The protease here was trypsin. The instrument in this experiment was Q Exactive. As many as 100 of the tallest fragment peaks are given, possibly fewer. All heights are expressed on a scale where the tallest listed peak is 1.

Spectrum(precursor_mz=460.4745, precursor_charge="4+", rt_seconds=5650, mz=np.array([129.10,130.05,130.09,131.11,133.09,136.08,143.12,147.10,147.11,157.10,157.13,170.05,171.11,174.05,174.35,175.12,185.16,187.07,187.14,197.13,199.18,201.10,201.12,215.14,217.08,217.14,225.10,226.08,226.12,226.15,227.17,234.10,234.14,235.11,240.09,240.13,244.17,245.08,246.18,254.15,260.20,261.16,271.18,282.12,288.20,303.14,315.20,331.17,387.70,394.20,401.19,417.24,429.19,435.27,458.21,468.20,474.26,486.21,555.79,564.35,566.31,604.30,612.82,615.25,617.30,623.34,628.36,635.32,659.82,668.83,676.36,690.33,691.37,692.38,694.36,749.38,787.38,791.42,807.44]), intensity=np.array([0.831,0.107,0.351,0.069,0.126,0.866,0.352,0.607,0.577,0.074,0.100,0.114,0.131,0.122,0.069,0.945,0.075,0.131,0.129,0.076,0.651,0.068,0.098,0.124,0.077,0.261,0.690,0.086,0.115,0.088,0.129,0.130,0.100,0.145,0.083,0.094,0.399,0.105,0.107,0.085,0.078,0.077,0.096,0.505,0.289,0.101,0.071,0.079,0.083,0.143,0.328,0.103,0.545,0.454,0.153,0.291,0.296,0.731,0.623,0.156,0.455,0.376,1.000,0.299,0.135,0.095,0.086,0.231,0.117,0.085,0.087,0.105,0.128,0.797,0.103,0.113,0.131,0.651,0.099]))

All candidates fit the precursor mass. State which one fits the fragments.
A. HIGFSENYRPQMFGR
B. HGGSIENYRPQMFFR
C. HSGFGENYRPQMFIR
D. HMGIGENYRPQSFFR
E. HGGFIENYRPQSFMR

Option C, HSGFGENYRPQMFIR.

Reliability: almost certain
Peak annotations:
m/z 175.12: y(1)
m/z 288.20: y(2)
m/z 435.27: y(3)
m/z 566.31: y(4)
m/z 791.42: y(6)
m/z 474.26: y(7)++
m/z 555.79: y(8)++
m/z 612.82: y(9)++
m/z 225.10: b(2)
m/z 282.12: b(3)
m/z 429.19: b(4)
m/z 486.21: b(5)
m/z 615.25: b(6)
m/z 271.18: y(2)-NH3
m/z 387.70: y(6)-NH3++
m/z 604.30: y(9)-NH3++
m/z 468.20: b(5)-H2O
m/z 401.19: a(4)
m/z 458.21: a(5)
m/z 187.07: int GE
m/z 226.12: int PQ
m/z 261.16: int FI
m/z 136.08: Imm-Y